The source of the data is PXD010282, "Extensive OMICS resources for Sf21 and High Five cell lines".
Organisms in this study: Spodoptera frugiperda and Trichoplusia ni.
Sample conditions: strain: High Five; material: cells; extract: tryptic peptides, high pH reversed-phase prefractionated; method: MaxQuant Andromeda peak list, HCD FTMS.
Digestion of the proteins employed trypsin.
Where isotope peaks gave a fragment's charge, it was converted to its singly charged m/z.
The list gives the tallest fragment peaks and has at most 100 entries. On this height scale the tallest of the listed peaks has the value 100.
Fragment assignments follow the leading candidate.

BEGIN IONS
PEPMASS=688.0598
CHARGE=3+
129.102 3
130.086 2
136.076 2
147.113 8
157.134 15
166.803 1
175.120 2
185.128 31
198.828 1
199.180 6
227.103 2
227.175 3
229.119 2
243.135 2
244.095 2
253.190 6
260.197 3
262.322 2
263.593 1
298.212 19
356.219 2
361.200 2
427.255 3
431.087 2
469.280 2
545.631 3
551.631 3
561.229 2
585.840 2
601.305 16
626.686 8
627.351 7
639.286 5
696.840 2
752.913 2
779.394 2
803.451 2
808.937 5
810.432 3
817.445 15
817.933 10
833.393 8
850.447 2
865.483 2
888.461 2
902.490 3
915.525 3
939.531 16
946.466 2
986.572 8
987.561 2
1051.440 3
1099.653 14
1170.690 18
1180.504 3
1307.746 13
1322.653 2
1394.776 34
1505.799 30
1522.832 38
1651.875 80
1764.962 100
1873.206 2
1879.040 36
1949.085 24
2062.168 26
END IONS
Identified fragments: 1764.962: y15, 1651.875: y14, 1522.832: y13, 1394.776: y12, 185.128: b2, 1505.799: y13-NH3, 2062.168: precursor, 1949.085: y17, 298.212: b3, 1170.690: y10, 939.531: y16++, 157.134: a2, 817.445: y14-H2O++, 1099.653: y9, 1307.746: y11, 817.933: y14-NH3++, 626.686: y16+++, 986.572: y8, 147.113: y1, 199.180: internal-LL-CO, 260.197: y2, 227.175: internal-LL, 129.102: y1-H2O, 427.255: internal-ALLE, 915.525: y7, 130.086: y1-NH3, 752.913: y13-H2O++, 356.219: internal-LLE, 585.840: y10++, 243.135: internal-LE
Shortlist: {"LALLEQSHALAIREEQIK": "high"}
Calculated monoisotopic mass: 2061.1582 Da
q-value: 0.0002
Measured neutral mass: 2061.158 Da